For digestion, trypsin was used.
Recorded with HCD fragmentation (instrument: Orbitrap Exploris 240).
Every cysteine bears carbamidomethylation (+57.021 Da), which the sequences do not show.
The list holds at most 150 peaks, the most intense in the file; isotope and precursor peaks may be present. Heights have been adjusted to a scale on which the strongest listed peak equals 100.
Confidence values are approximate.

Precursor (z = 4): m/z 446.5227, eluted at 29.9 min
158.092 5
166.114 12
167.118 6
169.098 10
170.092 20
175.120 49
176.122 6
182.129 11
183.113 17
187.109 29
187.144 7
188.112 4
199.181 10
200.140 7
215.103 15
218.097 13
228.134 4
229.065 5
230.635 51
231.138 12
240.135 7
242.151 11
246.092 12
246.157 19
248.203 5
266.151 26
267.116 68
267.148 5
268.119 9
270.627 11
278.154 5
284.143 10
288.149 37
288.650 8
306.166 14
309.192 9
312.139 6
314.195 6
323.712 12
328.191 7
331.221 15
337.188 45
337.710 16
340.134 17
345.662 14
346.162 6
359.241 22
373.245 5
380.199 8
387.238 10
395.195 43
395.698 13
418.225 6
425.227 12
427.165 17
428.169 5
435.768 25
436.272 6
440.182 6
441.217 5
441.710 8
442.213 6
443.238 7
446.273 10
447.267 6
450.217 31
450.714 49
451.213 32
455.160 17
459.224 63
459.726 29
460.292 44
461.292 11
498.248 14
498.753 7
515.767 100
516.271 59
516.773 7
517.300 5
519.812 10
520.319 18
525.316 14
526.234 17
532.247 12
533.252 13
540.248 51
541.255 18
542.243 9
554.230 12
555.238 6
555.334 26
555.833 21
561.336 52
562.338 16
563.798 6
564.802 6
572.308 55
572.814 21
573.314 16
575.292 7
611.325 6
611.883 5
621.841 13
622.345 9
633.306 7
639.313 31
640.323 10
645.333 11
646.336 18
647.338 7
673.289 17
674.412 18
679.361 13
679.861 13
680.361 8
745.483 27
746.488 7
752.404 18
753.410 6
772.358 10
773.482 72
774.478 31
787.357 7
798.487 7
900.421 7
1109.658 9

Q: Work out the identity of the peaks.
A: {"175.120": "y1", "246.157": "y2", "359.241": "y3", "460.292": "y4", "561.336": "y5", "674.412": "b6", "337.710": "b6++", "773.482": "b7", "387.238": "b7++", "435.768": "b8++", "519.812": "b10++", "1109.658": "b11", "555.334": "b11++", "611.883": "b12++", "158.092": "y1-NH3", "798.487": "y8-H2O", "520.319": "b5-NH3", "745.483": "a7", "240.135": "internal PAA", "266.151": "internal PPA", "337.188": "internal PPAA", "176.122": "y1 13C", "436.272": "b8++ 13C", "461.292": "y4 13C", "555.833": "b11++ 13C", "562.338": "y5 13C", "746.488": "a7 13C"}

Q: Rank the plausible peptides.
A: GLLRPHVPPAAITTLAR, probability 99%

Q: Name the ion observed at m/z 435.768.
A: That peak, m/z 435.768, is b8++: the first 8 residues (GLLRPHVP), charge 2+.

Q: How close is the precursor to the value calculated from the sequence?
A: The error is -0.6 ppm, given a calculated m/z of 446.5230.

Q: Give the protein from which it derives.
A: Dedicator of cytokinesis protein 7 (DOCK7, Q96N67), residues 311 to 327.